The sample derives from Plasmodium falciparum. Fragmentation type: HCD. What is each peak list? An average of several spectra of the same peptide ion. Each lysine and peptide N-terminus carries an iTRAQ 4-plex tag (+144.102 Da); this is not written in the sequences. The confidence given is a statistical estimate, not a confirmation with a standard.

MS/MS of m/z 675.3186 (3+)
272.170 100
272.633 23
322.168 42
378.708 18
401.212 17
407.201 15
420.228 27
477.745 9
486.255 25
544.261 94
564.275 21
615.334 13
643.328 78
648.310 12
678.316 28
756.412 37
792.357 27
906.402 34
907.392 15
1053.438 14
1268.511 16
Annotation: y2 = 272.17 | b3^2 = 272.63 | b4^2 = 322.17 | b5^2 = 378.71 | y3 = 401.21 | b2 = 407.20 | b6-H2O^2 = 420.23 | b7-NH3^2 = 477.75 | b7^2 = 486.26 | b3 = 544.26 | y4 = 564.28 | a4 = 615.33 | b4 = 643.33 | y5 = 678.32 | b5 = 756.41 | y6 = 792.36 | y7 = 906.40 | y7 13C = 907.39 | y8 = 1053.44
ID: FDHVITNM(ox)NNNYEPR
Confidence: confident
Calculated monoisotopic mass: 2022.9340 Da; Bonds covered: 11 of 14